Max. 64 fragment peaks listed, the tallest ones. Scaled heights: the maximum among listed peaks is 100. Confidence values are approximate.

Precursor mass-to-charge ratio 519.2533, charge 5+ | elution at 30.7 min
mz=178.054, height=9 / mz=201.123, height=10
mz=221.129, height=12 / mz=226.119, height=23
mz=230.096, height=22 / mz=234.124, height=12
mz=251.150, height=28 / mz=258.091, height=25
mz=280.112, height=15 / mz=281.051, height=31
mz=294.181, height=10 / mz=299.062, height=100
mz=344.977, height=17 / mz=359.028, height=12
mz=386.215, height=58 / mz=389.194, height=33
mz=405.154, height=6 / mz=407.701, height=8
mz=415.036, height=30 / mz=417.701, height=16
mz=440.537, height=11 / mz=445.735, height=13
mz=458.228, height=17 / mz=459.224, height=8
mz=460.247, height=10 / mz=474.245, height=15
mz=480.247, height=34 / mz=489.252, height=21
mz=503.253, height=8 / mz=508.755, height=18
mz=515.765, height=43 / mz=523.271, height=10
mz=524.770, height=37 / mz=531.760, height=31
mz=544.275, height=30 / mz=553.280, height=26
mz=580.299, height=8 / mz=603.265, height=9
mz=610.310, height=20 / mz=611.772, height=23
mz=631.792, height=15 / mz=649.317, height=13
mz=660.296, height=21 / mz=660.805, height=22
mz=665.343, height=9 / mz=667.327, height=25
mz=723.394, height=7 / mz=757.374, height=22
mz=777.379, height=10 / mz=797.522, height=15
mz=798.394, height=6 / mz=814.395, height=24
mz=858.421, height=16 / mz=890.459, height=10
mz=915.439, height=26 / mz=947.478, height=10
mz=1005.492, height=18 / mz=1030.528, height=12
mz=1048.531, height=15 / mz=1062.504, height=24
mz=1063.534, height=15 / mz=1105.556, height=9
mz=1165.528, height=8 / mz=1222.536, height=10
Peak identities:
201.12: LS internal
226.12: PQ internal
230.10: PC(cam)-CO internal
251.15: b2
258.09: PC(cam) internal
386.22: y3
389.19: b6^2+
407.70: y6^2+
440.54: y10^3+
445.74: b7^2+
458.23: y7^2+
480.25: b8-H2O^2+
489.25: b8^2+
515.77: b9-H2O^2+
524.77: b9^2+
531.76: y8^2+
580.30: y4
603.27: y9-NH3^2+
611.77: y9^2+
649.32: b5
660.30: y10^2+
667.33: y5
777.38: b6
814.40: y6
890.46: b7
915.44: y7
1030.53: b9-H2O
1048.53: b9
1062.50: y8
1222.54: y9
Ranking:
1. LHNFHQLSAPQPC(cam)FTFSH(cam)PNR: 70%
Observed mass: 2591.230 Da

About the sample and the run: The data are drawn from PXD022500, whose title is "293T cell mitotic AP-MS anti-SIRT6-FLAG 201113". The origin of the sample is Homo sapiens. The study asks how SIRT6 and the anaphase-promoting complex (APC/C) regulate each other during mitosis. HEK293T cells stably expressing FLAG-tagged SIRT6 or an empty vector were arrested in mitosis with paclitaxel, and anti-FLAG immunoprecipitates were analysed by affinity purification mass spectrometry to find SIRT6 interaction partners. The sample: strain: HEK293T; material: cells; treatment: paclitaxel (mitotic arrest); time: mitosis; medium: DMEM with 10% fetal bovine serum; extract: anti-FLAG immunoprecipitation, in-gel digest. Proteins were subjected to digestion with trypsin. For these measurements the instrument was Q Exactive HF and fragmentation was done by HCD.